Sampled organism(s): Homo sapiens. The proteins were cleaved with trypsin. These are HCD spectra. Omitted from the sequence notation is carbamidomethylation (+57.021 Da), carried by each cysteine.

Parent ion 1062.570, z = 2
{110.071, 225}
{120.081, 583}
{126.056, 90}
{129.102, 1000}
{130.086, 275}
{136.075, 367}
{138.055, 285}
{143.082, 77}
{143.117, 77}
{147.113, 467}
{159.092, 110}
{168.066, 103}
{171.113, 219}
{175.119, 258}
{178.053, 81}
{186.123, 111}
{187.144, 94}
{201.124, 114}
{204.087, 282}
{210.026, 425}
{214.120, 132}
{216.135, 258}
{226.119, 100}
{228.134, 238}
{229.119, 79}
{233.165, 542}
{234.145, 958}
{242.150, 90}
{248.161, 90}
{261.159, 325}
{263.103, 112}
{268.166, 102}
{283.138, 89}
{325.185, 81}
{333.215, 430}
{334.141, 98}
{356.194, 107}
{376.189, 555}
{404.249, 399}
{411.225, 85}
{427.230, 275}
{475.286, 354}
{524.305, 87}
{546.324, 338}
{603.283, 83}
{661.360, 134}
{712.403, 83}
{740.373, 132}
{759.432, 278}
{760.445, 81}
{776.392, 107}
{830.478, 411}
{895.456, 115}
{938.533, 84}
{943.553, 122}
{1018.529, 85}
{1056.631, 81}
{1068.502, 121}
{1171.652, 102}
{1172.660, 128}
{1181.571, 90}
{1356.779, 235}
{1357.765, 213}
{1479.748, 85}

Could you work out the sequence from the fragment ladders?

The precursor appears at m/z 1062.570 with charge 2+; its neutral mass is 2123.125 Da.

y series read C-terminus first; origin at water plus a proton (19.018):
y1 147.113: +128.095 = K
y2 234.145: +87.032 = S
y3 333.215: +99.070 = V
y4 404.249: +71.034 = A
y5 475.286: +71.037 = A
y6 546.324: +71.038 = A
y ion 759.432: +213.108 = possibly G + R, or N + V (order not shown)
y ion 830.478: +71.046 = A
y ion 943.553: +113.075 = L/I
y ion 1056.631: +113.078 = L/I
y ion 1171.652: +115.021 = D
y ion 1356.779: +185.127 = possibly G + K (order not shown)
Taking the last y ion from MH+ leaves 767.35 = a gap (residues unknown)

The b series goes from the N-terminus, and its starting value is a proton (1.007):
b2 261.159: +260.152 = possibly F + L/I (order not shown)
b3 376.189: +115.030 = D
b ion 1068.502: +692.313 = a gap (residues unknown)
b ion 1181.571: +113.069 = L/I
b ion 1479.748: +298.177 = a gap (residues unknown)

Given the precursor mass, the b ion at 376.189 and the y ion at 1356.779 break bonds that are 392.17 apart: a gap (residues unknown)
Given the precursor mass, the b ion at 1479.748 and the y ion at 759.432 break bonds that are 114.04 apart: a mass that would fit N, or G + G
Given the precursor mass, the b ion at 1479.748 and the y ion at 546.324 break bonds that are 99.07 apart: V

What the steps support is {260.152}D{392.17}{185.127}DLLA{114.04}VAAAVSK; they leave the rest open. Any L could be I.

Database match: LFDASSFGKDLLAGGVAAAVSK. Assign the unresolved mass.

LF accounts for the 260.152 gap (calc. 260.152).
ASSF accounts for the 392.17 gap (calc. 392.170).
GK accounts for the 185.127 gap (calc. 185.116).
GG accounts for the 114.04 gap (calc. 114.043).
The whole peptide comes to 2123.126 Da, against 2123.125 measured.

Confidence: secure, 99%
Peak identities:
- 129.10: y1-H2O
- 234.15: y2
- 120.08: imm(F)
- 376.19: b3
- 233.17: a2
- 147.11: y1
- 333.22: y3
- 830.48: y10
- 404.25: y4
- 475.29: y5
- 546.32: y6
- 261.16: b2
- 759.43: y9
- 130.09: y1-NH3
- 216.14: y2-H2O
- 228.13: int. GVA
- 1356.78: y15
- 171.11: int. VA
- 214.12: int. GGV
- 740.37: b15²⁺
- 1172.66: y13+i
- 943.55: y11
- 1068.50: b10
- 201.12: int. DL-CO
- 263.10: int. FD
- 186.12: int. GK
- 1171.65: y13
- 334.14: int. FDA
- 1181.57: b11
- 242.15: int. LAG
- 1479.75: b15
- 603.28: b6-H2O
- 1056.63: y12
- 229.12: int. DL
- 143.08: int. AA
- 143.12: int. VA-CO